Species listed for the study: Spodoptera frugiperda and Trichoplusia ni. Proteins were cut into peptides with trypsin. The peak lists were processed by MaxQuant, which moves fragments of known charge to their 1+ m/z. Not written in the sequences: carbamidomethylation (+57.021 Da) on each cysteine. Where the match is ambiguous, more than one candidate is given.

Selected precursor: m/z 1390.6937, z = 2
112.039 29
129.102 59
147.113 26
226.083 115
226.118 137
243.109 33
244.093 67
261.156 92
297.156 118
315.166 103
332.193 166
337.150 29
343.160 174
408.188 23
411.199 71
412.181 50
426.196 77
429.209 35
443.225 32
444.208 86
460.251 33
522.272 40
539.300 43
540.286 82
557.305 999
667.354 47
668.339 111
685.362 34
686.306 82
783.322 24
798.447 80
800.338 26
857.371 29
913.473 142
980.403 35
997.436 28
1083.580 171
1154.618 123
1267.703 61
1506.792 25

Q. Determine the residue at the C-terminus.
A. It is lysine (K).

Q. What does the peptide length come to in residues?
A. It contains 26 residues.

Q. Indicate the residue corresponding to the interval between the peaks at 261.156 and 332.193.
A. A residue mass of 71.037, that of alanine (A), matches the observed gap of 71.037.

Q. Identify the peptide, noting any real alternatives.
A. (+42.01)-SNVTNQNGTGLEQQLAGLDLQPQANK
Match confidence: high, 99%

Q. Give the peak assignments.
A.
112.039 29 unassigned
129.102 59 y1-H2O
147.113 26 y1
226.083 115 b2-H2O
226.118 137 internal QP
243.109 33 internal NQ
244.093 67 b2
261.156 92 y2
297.156 118 internal PQA
315.166 103 a3
332.193 166 y3
337.150 29 unassigned
343.160 174 b3
408.188 23 unassigned
411.199 71 internal PQAN
412.181 50 unassigned
426.196 77 b4-H2O
429.209 35 internal NVTN
443.225 32 y4-NH3
444.208 86 b4
460.251 33 y4
522.272 40 unassigned
539.300 43 unassigned
540.286 82 unassigned
557.305 999 y5
667.354 47 unassigned
668.339 111 y6-NH3
685.362 34 y6
686.306 82 b6
783.322 24 b7-NH3
798.447 80 y7
800.338 26 unassigned
857.371 29 b8
913.473 142 y8
980.403 35 unassigned
997.436 28 b10-H2O
1083.580 171 y10
1154.618 123 y11
1267.703 61 y12
1506.792 25 y14-NH3

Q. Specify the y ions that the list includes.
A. y1, y2, y3, y4, y5, y6, y7, y8, y10, y11 and y12.

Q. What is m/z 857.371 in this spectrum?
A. Ion b8 is the peak at m/z 857.371: the first 8 residues (SNVTNQNG), charge 1+.